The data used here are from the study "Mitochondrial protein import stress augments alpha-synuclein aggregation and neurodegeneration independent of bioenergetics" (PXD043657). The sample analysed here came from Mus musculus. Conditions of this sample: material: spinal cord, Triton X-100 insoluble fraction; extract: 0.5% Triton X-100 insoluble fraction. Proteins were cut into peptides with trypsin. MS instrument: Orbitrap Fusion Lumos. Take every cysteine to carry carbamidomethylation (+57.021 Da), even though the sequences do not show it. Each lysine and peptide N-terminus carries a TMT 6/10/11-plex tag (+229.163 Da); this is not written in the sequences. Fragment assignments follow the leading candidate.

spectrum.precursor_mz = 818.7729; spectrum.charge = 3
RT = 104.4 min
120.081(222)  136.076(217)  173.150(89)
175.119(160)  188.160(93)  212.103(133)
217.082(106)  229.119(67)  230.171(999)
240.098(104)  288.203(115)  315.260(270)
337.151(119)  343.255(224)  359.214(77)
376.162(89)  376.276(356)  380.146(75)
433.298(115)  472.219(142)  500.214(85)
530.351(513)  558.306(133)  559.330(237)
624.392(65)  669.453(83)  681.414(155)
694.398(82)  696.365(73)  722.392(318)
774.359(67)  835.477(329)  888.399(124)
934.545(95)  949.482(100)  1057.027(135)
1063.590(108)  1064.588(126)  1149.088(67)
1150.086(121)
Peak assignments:
mz,ion
376.276,y1 +K
433.298,y2 +G
530.351,y3 +P
558.306,y8++
696.365,y10++ +FE
343.255,b1 +I
559.330,b3 +SE
722.392,b4 +Y
835.477,b5 +I
934.545,b6 +V
1063.590,b7 +E
315.260,a1
694.398,a4
217.082,int. SE
229.119,int. VE
380.146,int. SEY
120.081,immonium F
136.076,immonium Y
230.171,cleaved tag
1064.588,b7 isotope
Top hit: ISEYIVEFEGNREEPGK - 99%
Modifications: only the fixed ones; Chemical formula: C104[13C]8H174N24[15N]2O35; Theoretical neutral mass: 2453.2844 Da; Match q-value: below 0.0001; Protein match: Neural cell adhesion molecule L1-like protein (Chl1, P70232); Species: Mus musculus; Order not shown by the fragments: S2-E3, F8-E9, G10-E14